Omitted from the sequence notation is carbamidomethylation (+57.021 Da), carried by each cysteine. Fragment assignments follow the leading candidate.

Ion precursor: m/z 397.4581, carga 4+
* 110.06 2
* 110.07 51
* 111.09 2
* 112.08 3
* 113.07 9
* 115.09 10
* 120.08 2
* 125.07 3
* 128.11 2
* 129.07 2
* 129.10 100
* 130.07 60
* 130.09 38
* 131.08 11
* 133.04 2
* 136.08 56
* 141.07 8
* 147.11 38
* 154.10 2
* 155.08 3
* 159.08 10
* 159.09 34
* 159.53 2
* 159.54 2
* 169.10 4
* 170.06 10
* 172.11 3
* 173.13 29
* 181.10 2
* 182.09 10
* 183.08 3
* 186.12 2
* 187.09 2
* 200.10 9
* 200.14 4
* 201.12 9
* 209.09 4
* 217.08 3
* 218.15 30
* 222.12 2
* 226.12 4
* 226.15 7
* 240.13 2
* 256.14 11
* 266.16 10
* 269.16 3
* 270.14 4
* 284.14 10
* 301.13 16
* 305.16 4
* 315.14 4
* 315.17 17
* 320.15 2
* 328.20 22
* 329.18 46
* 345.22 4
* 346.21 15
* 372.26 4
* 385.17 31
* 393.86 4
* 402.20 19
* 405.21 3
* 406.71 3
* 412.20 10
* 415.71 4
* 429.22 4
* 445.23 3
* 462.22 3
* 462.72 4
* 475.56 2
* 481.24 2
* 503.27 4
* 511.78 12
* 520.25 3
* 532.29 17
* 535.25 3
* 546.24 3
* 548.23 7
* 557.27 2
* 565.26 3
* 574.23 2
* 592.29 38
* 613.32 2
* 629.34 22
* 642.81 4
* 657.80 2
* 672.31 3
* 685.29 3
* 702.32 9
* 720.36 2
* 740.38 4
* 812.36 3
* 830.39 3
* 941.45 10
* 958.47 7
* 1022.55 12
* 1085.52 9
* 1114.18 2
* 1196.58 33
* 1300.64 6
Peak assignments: 147.11 [y1], 218.15 [y2], 346.21 [y3], 532.29 [y4], 629.34 [y5], 315.17 [y5 2+], 1022.55 [y8], 511.78 [y8 2+], 1300.64 [y10], 186.12 [b2], 402.20 [b4], 565.26 [b5], 702.32 [b6], 415.71 [b7 2+], 958.47 [b8], 129.10 [y1-H2O], 130.09 [y1-NH3], 200.14 [y2-H2O], 201.12 [y2-NH3], 328.20 [y3-H2O], 329.18 [y3-NH3], 740.38 [y6-NH3], 503.27 [y8-NH3 2+], 169.10 [b2-NH3], 269.16 [b3-H2O], 270.14 [b3-NH3], 385.17 [b4-NH3], 548.23 [b5-NH3], 685.29 [b6-NH3], 406.71 [b7-H2O 2+], 941.45 [b8-NH3], 131.08 [internal GT-CO], 141.07 [internal GT-H2O], 159.08 [internal GT], 172.11 [internal QA-CO], 200.10 [internal QA], 217.08 [internal TD], 226.12 [internal QP], 256.14 [internal PW-CO], 266.16 [internal HK], 284.14 [internal PW], 301.13 [internal YH], 315.14 [internal WQ], 412.20 [internal QPW], 429.22 [internal YHK], 110.07 [immonium H], 136.08 [immonium Y], 159.09 [immonium W]
Candidates:
1) KGTDYHKQPWQAK, confident, 99%
Chemical formula: C72H107N21O20
Backbone bonds with an ion: 11 of 12
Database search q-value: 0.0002
Measured neutral mass: 1585.803 Da

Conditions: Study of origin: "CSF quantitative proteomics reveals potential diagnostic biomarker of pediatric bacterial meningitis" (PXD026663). The biological source of the sample is Homo sapiens. Conditions of this sample: material: cerebrospinal fluid. Protease used: trypsin. Which instrument? Q Exactive. Processing: isotope clusters collapsed and converted to charge 1; other peaks left as measured.